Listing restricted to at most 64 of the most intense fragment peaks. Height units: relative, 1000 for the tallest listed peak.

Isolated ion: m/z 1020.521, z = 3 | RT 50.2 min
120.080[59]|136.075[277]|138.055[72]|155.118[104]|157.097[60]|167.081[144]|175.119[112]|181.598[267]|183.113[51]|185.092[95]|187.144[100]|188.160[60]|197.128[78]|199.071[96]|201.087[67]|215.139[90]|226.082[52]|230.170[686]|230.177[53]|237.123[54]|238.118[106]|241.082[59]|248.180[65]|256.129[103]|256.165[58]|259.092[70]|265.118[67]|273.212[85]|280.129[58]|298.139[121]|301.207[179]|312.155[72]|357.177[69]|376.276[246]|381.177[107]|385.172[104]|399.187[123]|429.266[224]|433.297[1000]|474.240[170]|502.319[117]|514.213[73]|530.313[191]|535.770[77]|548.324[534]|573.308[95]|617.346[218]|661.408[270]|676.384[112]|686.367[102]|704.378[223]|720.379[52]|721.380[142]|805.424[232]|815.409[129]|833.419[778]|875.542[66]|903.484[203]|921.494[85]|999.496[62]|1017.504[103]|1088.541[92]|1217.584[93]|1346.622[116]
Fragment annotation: y1 +K[TMT6plex] 376.276 | y2 +G 433.297 | b1 +[TMT6plex]-A 301.207 | b2 +Q 429.266 | b3 +T 530.313 | b4 +S 617.346 | b5 +S 704.378 | b6 +E 833.419 | b8 +PS 1017.504 | b9 +A 1088.541 | b10 +E 1217.584 | b11 +E 1346.622 | b5-H2O 686.367 | b6-H2O 815.409 | b8-H2O 999.496 | a1 273.212 | a3 502.319 | a5 676.384 | a6 805.424 | int(PS-CO) 157.097 | int(PS-H2O) 167.081 | int(PS) 185.092 | int(TL-CO) 187.144 | int(TL-H2O) 197.128 | int(AE) 201.087 | int(TL) 215.139 | int(YT-CO) 237.123 | int(PSA-H2O) 238.118 | int(EE-H2O) 241.082 | int(PSA) 256.129 | int(EE) 259.092 | int(YT) 265.118 | int(EPSA) 385.172 | int(PSAEE) 514.213 | Y immonium 136.075 | intact tag 230.170
Putative peptide: [TMT6plex]-AQTSSEPSAEEYTLM[Oxidation]SIDTIINGK[TMT6plex] 0.99
Mods: a TMT 6/10/11-plex tag on the N-terminus, oxidation on M15 and a TMT 6/10/11-plex tag on K24
Elemental formula: C125[13C]8H217N29[15N]2O48S
Explained intensity: 67%
From protein: Glutamate--cysteine ligase catalytic subunit (Gclc, P19468)
Residues: 504-527
Species: Rattus norvegicus

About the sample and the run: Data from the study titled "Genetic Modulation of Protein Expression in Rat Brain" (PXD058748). Organism(s): Rattus norvegicus. Sample conditions: material: whole brain. The protease used was trypsin. For these measurements the instrument was Orbitrap Fusion and fragmentation was done by HCD.